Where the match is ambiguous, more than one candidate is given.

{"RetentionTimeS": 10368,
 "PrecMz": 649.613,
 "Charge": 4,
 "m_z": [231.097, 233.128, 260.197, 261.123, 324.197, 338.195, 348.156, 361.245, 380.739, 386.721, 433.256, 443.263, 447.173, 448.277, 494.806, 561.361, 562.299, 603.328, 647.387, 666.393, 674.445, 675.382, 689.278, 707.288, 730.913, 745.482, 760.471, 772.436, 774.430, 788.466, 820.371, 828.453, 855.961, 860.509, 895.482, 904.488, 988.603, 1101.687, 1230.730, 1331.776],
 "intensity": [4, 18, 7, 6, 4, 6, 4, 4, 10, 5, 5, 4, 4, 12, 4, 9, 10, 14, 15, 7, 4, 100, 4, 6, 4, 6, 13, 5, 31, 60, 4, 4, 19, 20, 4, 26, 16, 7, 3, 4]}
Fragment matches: int. ET 231.097 | int. PY-CO 233.128 | y(2) 260.197 | int. PY 261.123 | b(5)(2+) 338.195 | int. PYS 348.156 | y(3) 361.245 | b(3) 433.256 | b(7)(2+) 443.263 | int. SETE 447.173 | y(4) 448.277 | y(9)(2+) 494.806 | y(5) 561.361 | int. YRIE 562.299 | y(16)(3+) 603.328 | a(5) 647.387 | y(12)(2+) 666.393 | y(6) 674.445 | b(5) 675.382 | int. PYSETE 707.288 | y(13)(2+) 730.913 | y(7) 745.482 | a(6) 760.471 | y(14)(2+) 774.430 | b(6) 788.466 | y(15)(2+) 855.961 | y(8) 860.509 | y(16)-H2O(2+) 895.482 | y(16)(2+) 904.488 | y(9) 988.603 | y(10) 1101.687 | y(11) 1230.730 | y(12) 1331.776
Rank 1: IYRIEIPYSETEIKDAIISTIK
ID confidence: almost certain, 99%
Mods: none | Elemental formula: C119H195N27O37 | Calculated mass: 2594.4207 Da | Intensity explained: 93% | Protein match: Branched-chain-amino-acid aminotransferase (ilvE, Q8KC21) | Protein's organism: Chlorobaculum tepidum

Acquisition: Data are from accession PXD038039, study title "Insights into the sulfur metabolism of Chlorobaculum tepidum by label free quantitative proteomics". Sample species: Chlorobaculum tepidum TLS. Experimental condition: material: whole cell lysate; time: 20 hours post incubation. Proteolysis was carried out with trypsin. MS2 fragmentation method: HCD.